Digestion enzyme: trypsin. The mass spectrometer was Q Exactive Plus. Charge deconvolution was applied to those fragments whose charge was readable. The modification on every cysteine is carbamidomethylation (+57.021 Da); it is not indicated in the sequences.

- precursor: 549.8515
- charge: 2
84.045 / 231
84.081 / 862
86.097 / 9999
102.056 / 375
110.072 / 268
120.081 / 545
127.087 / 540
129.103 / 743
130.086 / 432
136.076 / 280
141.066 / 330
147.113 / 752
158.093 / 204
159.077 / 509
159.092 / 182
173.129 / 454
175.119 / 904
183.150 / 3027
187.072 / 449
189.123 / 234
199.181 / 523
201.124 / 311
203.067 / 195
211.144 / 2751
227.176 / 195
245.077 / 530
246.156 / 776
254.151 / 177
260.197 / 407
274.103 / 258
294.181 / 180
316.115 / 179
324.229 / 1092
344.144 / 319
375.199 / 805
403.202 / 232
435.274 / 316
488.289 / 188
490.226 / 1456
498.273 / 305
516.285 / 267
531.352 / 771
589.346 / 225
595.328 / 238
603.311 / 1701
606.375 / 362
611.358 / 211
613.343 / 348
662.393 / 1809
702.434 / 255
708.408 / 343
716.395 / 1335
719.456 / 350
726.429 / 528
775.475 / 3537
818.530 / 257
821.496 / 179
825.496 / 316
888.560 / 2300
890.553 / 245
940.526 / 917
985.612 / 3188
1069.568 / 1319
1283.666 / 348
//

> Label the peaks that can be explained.
Imm-K-NH3 (84.081); Imm-L/I (86.097); y1-H2O (129.103); y1-NH3 (130.086); int GT-H2O (141.066); y1 (147.113); int GT (159.077); a2 (183.150); int LL-CO (199.181); b2 (211.144); int LL (227.176); y2 (260.197); b3 (324.229); int LMGT (403.202); y5 (531.352); int PLLMGT (613.343); y6 (662.393); b7-H2O (708.408); b7 (726.429); y7 (775.475); b8-H2O (821.496); y8 (888.560); y9 (985.612)

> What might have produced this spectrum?
LPLLMGTILK - firm, 99%

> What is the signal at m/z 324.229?
You are looking at b3 at m/z 324.229, which corresponds to the first 3 residues (LPL), charge 1+.

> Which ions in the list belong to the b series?
b2, b3 and b7.

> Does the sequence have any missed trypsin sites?
Zero.